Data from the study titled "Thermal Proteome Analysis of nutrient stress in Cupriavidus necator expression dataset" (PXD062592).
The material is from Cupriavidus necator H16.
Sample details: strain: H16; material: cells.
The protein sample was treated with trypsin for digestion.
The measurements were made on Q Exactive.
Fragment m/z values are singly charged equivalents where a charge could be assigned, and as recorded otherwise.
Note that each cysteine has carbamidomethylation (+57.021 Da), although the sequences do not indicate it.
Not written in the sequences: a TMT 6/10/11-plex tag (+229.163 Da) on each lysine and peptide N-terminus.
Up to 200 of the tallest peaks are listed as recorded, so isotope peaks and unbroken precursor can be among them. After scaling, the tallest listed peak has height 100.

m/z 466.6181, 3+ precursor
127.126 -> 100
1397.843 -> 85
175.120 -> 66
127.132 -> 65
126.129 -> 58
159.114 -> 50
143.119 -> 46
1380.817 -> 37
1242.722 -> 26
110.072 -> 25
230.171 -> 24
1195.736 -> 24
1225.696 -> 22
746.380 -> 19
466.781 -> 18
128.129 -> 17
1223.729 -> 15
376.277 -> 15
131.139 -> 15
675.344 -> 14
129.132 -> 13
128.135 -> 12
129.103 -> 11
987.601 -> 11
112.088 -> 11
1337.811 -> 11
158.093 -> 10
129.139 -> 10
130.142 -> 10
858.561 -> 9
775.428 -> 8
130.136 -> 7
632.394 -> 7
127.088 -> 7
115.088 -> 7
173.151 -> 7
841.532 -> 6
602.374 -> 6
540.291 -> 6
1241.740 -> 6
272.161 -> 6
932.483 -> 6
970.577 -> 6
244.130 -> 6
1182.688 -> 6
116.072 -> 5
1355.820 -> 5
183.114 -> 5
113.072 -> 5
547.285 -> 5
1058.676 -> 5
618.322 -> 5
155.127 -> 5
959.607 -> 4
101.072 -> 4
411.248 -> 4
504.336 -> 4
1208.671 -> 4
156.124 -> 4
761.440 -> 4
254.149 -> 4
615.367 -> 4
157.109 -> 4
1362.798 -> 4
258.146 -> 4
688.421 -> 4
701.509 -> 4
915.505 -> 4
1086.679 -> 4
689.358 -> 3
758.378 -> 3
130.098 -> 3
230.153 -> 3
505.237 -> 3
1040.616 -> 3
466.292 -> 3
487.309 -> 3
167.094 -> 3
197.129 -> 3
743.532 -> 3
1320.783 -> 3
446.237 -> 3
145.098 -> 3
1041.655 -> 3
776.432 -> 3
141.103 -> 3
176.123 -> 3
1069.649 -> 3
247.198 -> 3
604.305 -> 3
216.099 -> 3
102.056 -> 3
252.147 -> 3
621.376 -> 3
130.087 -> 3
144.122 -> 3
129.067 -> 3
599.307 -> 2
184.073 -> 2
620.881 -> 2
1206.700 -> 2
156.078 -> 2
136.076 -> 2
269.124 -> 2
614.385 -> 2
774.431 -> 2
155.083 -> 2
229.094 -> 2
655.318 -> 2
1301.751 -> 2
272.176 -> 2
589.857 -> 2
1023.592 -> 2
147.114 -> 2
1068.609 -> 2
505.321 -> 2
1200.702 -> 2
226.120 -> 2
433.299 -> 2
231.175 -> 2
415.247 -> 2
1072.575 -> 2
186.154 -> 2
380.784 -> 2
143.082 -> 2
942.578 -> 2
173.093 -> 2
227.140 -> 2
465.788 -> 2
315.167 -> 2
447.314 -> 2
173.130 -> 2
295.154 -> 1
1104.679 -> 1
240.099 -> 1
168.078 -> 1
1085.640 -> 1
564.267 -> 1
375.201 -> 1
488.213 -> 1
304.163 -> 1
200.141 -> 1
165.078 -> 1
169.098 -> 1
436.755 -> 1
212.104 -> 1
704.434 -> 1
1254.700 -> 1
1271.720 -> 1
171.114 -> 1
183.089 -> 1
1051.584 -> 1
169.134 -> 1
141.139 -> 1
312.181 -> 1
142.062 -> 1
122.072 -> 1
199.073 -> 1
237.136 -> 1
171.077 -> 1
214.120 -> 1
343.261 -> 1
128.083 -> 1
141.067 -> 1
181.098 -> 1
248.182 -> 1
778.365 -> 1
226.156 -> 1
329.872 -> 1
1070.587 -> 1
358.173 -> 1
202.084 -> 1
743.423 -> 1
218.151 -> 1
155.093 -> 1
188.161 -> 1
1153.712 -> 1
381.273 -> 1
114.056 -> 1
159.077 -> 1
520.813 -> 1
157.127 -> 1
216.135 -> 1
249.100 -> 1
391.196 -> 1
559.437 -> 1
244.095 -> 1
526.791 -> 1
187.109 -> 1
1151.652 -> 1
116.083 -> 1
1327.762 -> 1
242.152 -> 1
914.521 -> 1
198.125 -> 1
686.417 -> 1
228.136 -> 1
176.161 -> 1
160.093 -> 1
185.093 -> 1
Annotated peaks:
175.120 y1 +R
312.181 y2 +H
411.248 y3 +V
540.291 y4 +E
655.318 y5 +D
743.532 b2 +KR
858.561 b3 +D
987.601 b4 +E
1086.679 b5 +V
1223.729 b6 +H
157.109 y1-H2O
158.093 y1-NH3
295.154 y2-NH3
841.532 b3-NH3
970.577 b4-NH3
1069.649 b5-NH3
1206.700 b6-NH3
559.437 a1
959.607 a4
1058.676 a5
1195.736 a6
1397.843 precursor
102.056 imm. E
110.072 imm. H
112.088 imm. R-NH3
230.171 whole tag
126.129 reporter ion
127.126 reporter ion
127.132 reporter ion
128.129 reporter ion
128.135 reporter ion
129.132 reporter ion
129.139 reporter ion
130.136 reporter ion
130.142 reporter ion
131.139 reporter ion
176.123 y1 isotope
231.175 whole tag isotope
Peptide matches: {"KRDEVHR": 0.98}
PTMs: only the fixed ones; Calculated monoisotopic mass: 1396.8305 Da; Backbone bonds with an ion: 5 of 6; Taxon: Cupriavidus necator; Precursor neutral mass: 1396.832 Da